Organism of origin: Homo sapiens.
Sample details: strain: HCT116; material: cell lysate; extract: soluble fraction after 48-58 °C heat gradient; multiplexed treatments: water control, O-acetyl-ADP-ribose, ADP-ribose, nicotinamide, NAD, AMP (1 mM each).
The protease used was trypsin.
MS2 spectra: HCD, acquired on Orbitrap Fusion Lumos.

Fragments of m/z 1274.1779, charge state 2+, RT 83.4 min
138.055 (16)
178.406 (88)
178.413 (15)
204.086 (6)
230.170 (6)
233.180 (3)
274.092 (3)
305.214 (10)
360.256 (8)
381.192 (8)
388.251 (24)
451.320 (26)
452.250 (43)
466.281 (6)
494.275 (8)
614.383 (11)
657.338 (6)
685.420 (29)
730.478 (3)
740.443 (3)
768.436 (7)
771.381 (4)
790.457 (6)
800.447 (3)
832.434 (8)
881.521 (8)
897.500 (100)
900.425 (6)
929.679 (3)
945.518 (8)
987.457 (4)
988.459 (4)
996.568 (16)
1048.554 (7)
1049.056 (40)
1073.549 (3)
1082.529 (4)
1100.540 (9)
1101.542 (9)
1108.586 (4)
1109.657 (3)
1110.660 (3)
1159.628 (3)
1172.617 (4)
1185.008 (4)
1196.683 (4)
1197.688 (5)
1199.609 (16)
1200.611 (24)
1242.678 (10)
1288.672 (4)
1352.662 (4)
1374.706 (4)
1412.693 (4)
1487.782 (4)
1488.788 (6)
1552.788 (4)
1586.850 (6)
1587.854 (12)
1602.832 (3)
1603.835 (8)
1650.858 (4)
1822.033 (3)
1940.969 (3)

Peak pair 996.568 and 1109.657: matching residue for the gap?
Delta = 113.089; match: leucine or isoleucine (L/I) (residue mass 113.084).

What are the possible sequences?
{"[TMTpro]-M[Oxidation]PPWIYNESLVPDAYK[TMTpro]": "99%"}

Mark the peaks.
305.214: cleaved tag, 381.192: PPW internal, 451.320: y1, 452.250: b1, 494.275: PPWI internal, 614.383: y2, 657.338: PPWIY internal, 685.420: y3, 768.436: b4-CH4SO, 771.381: PPWIYN internal, 800.447: y4, 832.434: b4, 881.521: b5-CH4SO, 897.500: y5, 945.518: b5, 996.568: y6, 1048.554: y15(2+), 1108.586: b6, 1109.657: y7, 1110.660: y7 isotope, 1196.683: y8, 1197.688: y8 isotope, 1374.706: b9-CH4SO, 1487.782: b10-CH4SO, 1488.788: b10-CH4SO isotope, 1586.850: b11-CH4SO, 1602.832: y11, 1650.858: b11

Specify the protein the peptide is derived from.
Synergin gamma (SYNRG, Q9UMZ2), residues 289 to 304.